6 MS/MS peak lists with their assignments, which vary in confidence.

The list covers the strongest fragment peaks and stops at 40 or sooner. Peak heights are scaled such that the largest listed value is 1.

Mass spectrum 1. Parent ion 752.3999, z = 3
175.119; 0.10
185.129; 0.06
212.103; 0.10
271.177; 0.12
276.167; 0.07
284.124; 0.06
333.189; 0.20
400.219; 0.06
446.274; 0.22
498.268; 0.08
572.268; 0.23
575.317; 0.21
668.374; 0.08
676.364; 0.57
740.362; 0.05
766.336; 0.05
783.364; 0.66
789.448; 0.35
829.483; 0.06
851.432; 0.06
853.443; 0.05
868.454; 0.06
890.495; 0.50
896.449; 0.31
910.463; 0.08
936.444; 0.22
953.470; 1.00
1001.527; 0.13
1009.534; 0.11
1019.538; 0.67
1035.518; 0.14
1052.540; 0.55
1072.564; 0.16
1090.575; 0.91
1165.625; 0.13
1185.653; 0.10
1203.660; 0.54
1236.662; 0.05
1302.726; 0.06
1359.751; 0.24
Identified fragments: {"y1 +R": 175.119, "y2 +T": 276.167, "y3 +G": 333.189, "y4 +L": 446.274, "y5 +E": 575.317, "y6 +T": 676.364, "y7 +L": 789.448, "y8 +T": 890.495, "y9 +E": 1019.538, "y10 +A": 1090.575, "y11 +I": 1203.660, "y12 +V": 1302.726, "y13 +G": 1359.751, "b2 +[+43.0058]-VK": 271.177, "b3 +E": 400.219, "b5 +GD": 572.268, "b7 +PN": 783.364, "b8 +I": 896.449, "b9 +G": 953.470, "b10 +V": 1052.540, "b11 +I": 1165.625, "b12 +A": 1236.662, "y9-H2O": 1001.527, "y10-H2O": 1072.564, "y11-H2O": 1185.653, "b7-NH3": 766.336, "b9-NH3": 936.444, "b10-NH3": 1035.518, "a8": 868.454, "internal-IA": 185.129, "internal-PN": 212.103}
Possible identities:
  [+43.0058]-VKEGDPNIGVIAETLTELGTR, 0.80
  VK[+43.0058]EGDPNIGVIAETLTELGTR, 0.05
The doubt is over which residue is modified.

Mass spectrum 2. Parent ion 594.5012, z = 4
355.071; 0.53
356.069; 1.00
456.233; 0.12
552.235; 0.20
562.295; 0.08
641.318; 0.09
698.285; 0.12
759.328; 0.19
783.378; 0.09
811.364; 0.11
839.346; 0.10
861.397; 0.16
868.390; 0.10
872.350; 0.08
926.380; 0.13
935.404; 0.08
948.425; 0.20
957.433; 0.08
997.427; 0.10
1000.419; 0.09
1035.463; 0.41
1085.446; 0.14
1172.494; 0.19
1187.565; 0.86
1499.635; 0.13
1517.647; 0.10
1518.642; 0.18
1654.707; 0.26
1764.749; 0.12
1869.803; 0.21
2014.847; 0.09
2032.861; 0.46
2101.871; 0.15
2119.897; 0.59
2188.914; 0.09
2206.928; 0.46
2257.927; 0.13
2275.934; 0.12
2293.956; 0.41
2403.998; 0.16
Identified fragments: {"y15": 1518.642}
Possible identities:
  SEQHGSSSGLSSSYGQHGSGSHQS, 0.35

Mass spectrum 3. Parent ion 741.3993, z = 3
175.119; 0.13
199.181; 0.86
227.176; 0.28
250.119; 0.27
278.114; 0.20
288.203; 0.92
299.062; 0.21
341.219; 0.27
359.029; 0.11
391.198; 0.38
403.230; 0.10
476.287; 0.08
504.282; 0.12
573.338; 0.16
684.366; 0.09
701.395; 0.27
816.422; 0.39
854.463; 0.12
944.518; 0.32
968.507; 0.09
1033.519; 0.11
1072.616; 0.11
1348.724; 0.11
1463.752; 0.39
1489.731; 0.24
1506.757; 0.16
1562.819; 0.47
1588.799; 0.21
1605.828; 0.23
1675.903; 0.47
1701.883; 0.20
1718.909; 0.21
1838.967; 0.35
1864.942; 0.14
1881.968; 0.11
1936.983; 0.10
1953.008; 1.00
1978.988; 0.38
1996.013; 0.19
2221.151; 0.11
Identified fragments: no assignments
Possible identities: unknown

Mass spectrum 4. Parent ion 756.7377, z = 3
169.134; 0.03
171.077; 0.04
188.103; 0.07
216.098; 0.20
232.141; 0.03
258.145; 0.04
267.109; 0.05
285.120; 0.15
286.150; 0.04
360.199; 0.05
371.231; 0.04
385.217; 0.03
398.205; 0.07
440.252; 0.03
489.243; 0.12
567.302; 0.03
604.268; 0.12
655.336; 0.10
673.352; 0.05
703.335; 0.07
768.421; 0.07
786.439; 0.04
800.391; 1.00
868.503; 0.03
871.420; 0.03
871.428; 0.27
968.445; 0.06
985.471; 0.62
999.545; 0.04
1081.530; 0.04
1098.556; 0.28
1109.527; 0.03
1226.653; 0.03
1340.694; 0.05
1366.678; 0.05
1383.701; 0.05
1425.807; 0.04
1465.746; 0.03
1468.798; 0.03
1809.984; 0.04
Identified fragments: {"y2 +GR": 232.141, "y3 +Q": 360.199, "y4 +E": 489.243, "y5 +D": 604.268, "y6 +V": 703.335, "y7 +P": 800.391, "y8 +A": 871.428, "y9 +N": 985.471, "y10 +L": 1098.556, "y12 +NK[+43.0058]": 1383.701, "b2 +NT": 216.098, "b7": 673.352, "b8 +I": 786.439, "b10 +VN": 999.545, "y9-NH3": 968.445, "y10-NH3": 1081.530, "y12-NH3": 1366.678, "y13-NH3": 1465.746, "b3-H2O": 285.120, "b4-H2O": 398.205, "b7-H2O": 655.336, "b8-H2O": 768.421, "a2": 188.103, "internal-TGV": 258.145, "internal-NK[+43.0058]": 286.150, "internal-ITGV": 371.231, "internal-VNK[+43.0058]": 385.217}
Possible identities:
  NTSITGVIVNK[+43.0058]LNAPVDEQGR, 0.90
Formula: C95H162N30O34 | Mass error: +1.9 ppm | Bonds covered: 14 of 20 | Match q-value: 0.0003 | Protein: Phosphate acetyltransferase (TUM16652_16540, A0ABD0BNG4) | Order not fixed by the main ion series: N1-T2, S3-V7, G20-R21

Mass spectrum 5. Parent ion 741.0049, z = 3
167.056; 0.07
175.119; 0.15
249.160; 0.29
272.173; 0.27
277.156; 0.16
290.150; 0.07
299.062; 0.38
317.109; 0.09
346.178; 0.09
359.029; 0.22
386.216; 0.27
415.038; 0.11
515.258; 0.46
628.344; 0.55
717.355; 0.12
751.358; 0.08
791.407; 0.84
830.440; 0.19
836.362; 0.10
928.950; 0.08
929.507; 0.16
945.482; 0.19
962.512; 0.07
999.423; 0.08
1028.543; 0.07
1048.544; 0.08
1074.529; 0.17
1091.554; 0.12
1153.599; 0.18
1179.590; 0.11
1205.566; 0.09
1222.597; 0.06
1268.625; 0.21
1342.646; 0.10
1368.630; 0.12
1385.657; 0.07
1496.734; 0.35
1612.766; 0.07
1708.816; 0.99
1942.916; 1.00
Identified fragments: {"y1 +R": 175.119, "y2 +P": 272.173, "y3 +N": 386.216, "y4 +E": 515.258, "y5 +L": 628.344, "y6 +Y": 791.407, "y7 +K[+43.0058]": 962.512, "y8 +E": 1091.554, "y9 +M": 1222.597, "y10 +Y": 1385.657, "b3 +AAF": 290.150, "b8": 836.362, "b9 +Y": 999.423, "y7-NH3": 945.482, "y8-NH3": 1074.529, "y9-NH3": 1205.566, "y10-NH3": 1368.630, "internal-YL-CO": 249.160, "internal-YL": 277.156, "internal-SND": 317.109}
Possible identities:
  AAFSNDMVYMEK[+43.0058]YLENPR, 0.90
Formula: C97H145N25O31S2 | Mass error: -2.3 ppm | Bonds covered: 11 of 17 | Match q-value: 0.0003 | Order not fixed by the main ion series: A1-F3, S4-V8

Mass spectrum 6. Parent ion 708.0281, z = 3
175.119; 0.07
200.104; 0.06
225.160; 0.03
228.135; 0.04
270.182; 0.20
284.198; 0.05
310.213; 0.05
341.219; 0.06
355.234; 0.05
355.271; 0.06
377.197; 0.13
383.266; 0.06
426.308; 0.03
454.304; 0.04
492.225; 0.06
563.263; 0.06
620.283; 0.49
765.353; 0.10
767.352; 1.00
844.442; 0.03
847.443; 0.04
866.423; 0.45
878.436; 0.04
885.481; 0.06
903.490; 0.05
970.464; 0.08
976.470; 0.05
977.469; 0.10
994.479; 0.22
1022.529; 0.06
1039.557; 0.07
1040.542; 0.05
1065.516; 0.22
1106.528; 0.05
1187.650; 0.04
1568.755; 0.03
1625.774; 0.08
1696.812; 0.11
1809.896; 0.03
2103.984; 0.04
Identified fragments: {"y1 +R": 175.119, "y3 +AM": 377.197, "y4 +D": 492.225, "y5 +A": 563.263, "y6 +G": 620.283, "y7 +F": 767.352, "y8 +V": 866.423, "y9 +Q": 994.479, "y10 +A": 1065.516, "b3 +VGL": 270.182, "b4 +I": 383.266, "b5 +A": 454.304, "y9-H2O": 976.470, "b12-H2O": 1039.557, "b12-NH3": 1040.542, "a4": 355.271, "a5": 426.308, "internal-AQ": 200.104, "internal-QV": 228.135, "internal-GLI": 284.198, "internal-GLIA": 355.234}
Possible identities:
  VGLIAGSGGSSK[+43.0058]AQVFGADAMR, 0.90
Formula: C89H148N28O30S | Mass error: -0.6 ppm | Bonds covered: 12 of 21 | Order not fixed by the main ion series: V1-L3, G6-K12, A20-M21

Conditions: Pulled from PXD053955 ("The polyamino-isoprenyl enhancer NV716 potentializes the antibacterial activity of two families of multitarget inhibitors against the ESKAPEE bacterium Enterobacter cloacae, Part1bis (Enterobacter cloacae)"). Derived from Enterobacter cloacae. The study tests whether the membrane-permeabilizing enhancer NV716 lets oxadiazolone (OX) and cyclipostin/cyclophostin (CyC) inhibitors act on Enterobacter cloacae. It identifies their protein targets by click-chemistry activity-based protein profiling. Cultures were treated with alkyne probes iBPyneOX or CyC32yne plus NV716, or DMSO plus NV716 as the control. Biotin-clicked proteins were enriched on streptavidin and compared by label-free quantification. Digestion enzyme: trypsin. Instrument of acquisition: Q Exactive Plus. Note that fragments of known charge are reported as if singly charged.